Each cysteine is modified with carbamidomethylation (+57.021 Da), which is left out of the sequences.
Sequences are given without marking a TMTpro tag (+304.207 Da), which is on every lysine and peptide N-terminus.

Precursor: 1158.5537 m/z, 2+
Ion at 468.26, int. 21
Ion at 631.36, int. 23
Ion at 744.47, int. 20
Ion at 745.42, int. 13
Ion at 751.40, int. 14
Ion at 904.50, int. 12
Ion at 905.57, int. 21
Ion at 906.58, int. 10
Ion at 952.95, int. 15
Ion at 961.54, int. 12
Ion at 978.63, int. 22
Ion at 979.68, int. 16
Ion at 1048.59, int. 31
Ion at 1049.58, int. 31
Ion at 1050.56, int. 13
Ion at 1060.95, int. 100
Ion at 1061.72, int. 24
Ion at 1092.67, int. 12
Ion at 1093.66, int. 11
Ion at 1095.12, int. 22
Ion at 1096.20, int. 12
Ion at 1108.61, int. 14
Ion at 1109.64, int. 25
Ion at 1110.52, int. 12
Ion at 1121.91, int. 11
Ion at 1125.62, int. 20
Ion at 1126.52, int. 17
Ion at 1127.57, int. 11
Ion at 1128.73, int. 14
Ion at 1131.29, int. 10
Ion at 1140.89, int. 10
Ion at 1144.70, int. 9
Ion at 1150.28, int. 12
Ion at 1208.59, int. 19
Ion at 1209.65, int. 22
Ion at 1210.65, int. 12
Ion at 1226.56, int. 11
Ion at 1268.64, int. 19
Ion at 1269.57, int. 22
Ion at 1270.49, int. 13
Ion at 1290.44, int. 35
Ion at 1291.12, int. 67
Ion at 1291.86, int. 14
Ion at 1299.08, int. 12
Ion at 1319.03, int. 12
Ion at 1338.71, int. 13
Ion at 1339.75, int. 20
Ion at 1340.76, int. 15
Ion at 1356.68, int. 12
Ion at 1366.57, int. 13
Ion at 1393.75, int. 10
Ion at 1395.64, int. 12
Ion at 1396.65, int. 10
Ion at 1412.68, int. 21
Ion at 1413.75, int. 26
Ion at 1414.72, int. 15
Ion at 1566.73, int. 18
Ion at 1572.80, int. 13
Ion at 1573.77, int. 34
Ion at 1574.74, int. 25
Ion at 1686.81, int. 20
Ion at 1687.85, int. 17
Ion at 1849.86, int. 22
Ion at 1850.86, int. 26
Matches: {"YYLCGFCPAELFTNTR": "confident"}
Mods: only the fixed ones
Monoisotopic mass: 2315.1040 Da
Intensity explained: 20%
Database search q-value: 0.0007
From protein: Luc7-like protein 3 (LUC7L3, O95232)
Position in protein: 37-52
Neutral mass: 2315.093 Da
Fragment annotation:
b1	468.26
b2	631.36
b3	744.47
y6	751.40
b4	904.50
b5	961.54
y9	1048.59
b6	1108.61
y10	1208.59
b7	1268.64
y12-NH3	1395.64
y12-NH3 13C	1396.65
y12	1412.68
y13	1572.80

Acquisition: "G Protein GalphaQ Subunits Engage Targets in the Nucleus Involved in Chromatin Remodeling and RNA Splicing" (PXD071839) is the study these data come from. Material from Homo sapiens was analysed. Conditions of this sample: strain: HEK293A; material: cells; extract: streptavidin pulldown of biotinylated proteins; multiplexed conditions: Galphaq(Q209L)-TurboID, Galphaq(wild type)-TurboID, TurboID-CaaX control. Proteins were cut into peptides with trypsin. Fragment spectra were generated by CID and measured on Orbitrap Fusion. Low-resolution MS/MS; allow 0.5 m/z on fragment masses.